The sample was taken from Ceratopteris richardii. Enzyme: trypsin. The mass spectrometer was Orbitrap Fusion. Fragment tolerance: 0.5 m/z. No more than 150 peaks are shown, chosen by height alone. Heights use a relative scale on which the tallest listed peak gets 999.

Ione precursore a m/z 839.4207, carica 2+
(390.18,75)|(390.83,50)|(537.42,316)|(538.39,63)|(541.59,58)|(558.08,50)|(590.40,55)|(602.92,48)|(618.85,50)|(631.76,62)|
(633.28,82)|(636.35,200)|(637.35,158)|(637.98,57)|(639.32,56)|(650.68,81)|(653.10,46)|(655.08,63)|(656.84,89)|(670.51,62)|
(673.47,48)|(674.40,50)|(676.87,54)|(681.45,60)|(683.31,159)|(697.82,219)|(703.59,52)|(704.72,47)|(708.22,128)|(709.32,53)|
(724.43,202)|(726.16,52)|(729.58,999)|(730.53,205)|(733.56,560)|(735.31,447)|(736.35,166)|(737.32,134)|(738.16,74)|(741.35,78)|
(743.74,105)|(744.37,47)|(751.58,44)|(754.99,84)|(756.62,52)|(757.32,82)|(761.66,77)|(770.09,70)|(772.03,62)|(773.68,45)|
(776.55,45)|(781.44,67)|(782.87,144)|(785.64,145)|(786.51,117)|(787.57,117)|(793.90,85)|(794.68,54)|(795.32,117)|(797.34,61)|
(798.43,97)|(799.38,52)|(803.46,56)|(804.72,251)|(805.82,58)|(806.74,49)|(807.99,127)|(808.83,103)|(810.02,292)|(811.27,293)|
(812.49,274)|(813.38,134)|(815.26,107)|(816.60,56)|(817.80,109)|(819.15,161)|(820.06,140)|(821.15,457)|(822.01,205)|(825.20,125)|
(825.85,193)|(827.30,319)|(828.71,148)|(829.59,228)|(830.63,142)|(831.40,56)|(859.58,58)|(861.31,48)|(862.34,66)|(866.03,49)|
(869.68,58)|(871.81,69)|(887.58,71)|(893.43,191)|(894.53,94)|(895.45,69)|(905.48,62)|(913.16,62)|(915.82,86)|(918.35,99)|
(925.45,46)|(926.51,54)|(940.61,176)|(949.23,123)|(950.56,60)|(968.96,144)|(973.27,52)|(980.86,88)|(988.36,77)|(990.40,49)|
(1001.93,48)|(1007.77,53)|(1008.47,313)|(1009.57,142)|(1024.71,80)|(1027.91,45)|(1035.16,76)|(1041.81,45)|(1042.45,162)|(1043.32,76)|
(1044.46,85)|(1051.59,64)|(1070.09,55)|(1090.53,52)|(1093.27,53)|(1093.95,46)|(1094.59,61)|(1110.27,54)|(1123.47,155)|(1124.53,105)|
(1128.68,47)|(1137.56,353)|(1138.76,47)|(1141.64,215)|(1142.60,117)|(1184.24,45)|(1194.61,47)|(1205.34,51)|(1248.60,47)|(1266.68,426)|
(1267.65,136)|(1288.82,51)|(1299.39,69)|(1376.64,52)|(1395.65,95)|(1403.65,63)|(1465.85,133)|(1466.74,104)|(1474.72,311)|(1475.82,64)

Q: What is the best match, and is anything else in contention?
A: LVAQEEDGTVVFGEGK
Posterior probability: 99%

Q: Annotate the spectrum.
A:
390.18 y4
537.42 y5
538.39 y5 iso1
636.35 y6
697.82 y13++
733.56 y14++
735.31 y7
736.35 y7 iso1
757.32 a7
782.87 y15++
893.43 y9
894.53 y9 iso1
925.45 b9-H2O
926.51 b9-NH3
1008.47 y10
1009.57 y10 iso1
1042.45 b10
1043.32 b10 iso1
1137.56 y11
1141.64 b11
1142.60 b11 iso1
1248.60 y12-H2O
1266.68 y12
1267.65 y12 iso1
1376.64 y13-H2O
1465.85 y14
1466.74 y14 iso1
1474.72 b14
1475.82 b14 iso1

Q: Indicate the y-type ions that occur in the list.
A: y4, y5, y6, y7, y9, y10, y11, y12, y13, y14 and y15.

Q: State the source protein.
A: FAS1 domain-containing protein (KP509_29G023000, A0A8T2R7N6), residues 474 to 489.

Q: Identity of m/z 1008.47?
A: Identity of m/z 1008.47: y10 - the last 10 residues (DGTVVFGEGK), charge 1+.